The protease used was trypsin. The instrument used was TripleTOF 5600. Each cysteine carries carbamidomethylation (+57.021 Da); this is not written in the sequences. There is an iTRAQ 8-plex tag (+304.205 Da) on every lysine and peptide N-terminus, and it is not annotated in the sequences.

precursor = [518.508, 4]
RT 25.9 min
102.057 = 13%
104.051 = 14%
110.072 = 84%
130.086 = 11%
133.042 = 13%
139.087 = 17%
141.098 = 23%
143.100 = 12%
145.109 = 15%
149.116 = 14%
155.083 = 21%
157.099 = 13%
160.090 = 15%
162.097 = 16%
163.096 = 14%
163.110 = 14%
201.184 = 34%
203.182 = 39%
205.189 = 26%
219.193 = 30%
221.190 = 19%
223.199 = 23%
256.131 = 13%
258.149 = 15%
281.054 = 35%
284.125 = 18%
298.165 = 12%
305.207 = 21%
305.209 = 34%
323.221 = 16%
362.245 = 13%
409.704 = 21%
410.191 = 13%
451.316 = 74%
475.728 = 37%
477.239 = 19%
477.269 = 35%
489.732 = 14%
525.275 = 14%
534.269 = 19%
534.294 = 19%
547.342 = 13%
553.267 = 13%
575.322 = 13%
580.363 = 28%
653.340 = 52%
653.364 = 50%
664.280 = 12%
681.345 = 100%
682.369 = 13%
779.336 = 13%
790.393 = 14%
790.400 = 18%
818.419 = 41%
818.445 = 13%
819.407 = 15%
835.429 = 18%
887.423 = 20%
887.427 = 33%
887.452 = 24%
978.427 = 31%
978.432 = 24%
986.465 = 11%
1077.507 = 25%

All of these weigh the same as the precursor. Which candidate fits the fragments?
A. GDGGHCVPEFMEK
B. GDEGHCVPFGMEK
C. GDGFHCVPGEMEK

C, GDGFHCVPGEMEK. A count of matched b and y ions gives 3 for A, 3 for B and 9 for C.

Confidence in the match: very strong, 99%
Peak identities: 104.051 immonium M, 110.072 immonium H, 133.042 immonium C(cam), 284.125 int PGE, 409.704 b5++, 451.316 y1, 477.269 b2, 489.732 b6++, 580.363 y2, 681.345 b4, 818.419 b5, 978.432 b6, 1077.507 b7